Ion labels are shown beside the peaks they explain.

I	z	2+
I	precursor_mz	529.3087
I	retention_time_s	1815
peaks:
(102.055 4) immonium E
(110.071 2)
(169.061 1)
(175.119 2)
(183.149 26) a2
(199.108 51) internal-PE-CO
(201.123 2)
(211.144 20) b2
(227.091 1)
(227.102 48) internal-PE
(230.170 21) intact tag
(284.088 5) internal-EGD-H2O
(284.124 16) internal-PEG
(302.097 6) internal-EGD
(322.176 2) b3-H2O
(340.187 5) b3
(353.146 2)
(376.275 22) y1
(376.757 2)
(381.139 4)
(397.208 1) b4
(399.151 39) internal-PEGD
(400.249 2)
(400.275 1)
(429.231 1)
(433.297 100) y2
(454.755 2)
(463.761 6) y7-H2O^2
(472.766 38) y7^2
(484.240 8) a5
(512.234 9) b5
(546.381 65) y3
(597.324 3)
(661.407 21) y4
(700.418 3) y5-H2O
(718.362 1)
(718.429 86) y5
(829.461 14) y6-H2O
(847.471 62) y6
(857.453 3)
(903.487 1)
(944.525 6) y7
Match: LPEGDLGK[TMT6plex] - high
Mods: a TMT 6/10/11-plex tag on K8
Calculated mass: 1056.6018 Da
Mass error: +1.0 ppm
Cleavages seen: 7 of 7
Residues whose order the peaks leave open: none

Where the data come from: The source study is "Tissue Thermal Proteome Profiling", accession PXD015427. Biological source: Rattus norvegicus. Thermal proteome profiling is applied to tissues from animals dosed with the histone deacetylase inhibitor panobinostat, and to whole blood, to map proteome-wide thermal stability and organ-specific target and off-target engagement. Samples heated across a temperature range are multiplexed with TMT10 labels, so each run holds several temperature points. Digestion enzyme: trypsin. Instrument: Q Exactive (fragmentation by HCD).